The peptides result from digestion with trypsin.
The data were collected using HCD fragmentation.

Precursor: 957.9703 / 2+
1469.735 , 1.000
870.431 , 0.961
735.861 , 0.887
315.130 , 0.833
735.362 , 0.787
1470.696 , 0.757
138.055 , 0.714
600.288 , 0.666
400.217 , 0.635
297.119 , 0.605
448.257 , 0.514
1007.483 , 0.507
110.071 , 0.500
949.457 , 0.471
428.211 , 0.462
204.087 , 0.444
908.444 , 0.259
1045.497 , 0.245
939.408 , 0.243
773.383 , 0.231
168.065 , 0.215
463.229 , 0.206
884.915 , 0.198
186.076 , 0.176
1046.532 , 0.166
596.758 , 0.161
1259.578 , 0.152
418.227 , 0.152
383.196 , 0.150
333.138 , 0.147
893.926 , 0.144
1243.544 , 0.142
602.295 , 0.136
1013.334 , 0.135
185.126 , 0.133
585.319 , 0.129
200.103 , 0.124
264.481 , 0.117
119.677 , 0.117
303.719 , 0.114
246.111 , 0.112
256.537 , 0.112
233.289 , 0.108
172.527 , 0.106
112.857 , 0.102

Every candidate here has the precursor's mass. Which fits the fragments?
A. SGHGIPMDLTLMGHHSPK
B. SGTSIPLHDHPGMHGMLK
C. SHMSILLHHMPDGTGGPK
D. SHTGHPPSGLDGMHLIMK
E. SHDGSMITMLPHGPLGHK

Choice B (SGTSIPLHDHPGMHGMLK). The counts of b and y ions that match are 2 for A, 14 for B, 1 for C, 1 for D and 1 for E.

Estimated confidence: confident
Peaks accounted for:
1469.735  y13
870.431  y8
735.861  y13^2 M+1
315.130  b4-H2O
735.362  y13^2
600.288  b12^2
448.257  y4
1007.483  y9
110.071  H immonium
949.457  precursor-NH3^2
428.211  b5-H2O
908.444  b9
1045.497  b10
773.383  y7
463.229  internal PLHD
884.915  b17^2
1259.578  y11
333.138  b4
585.319  y5
246.111  b3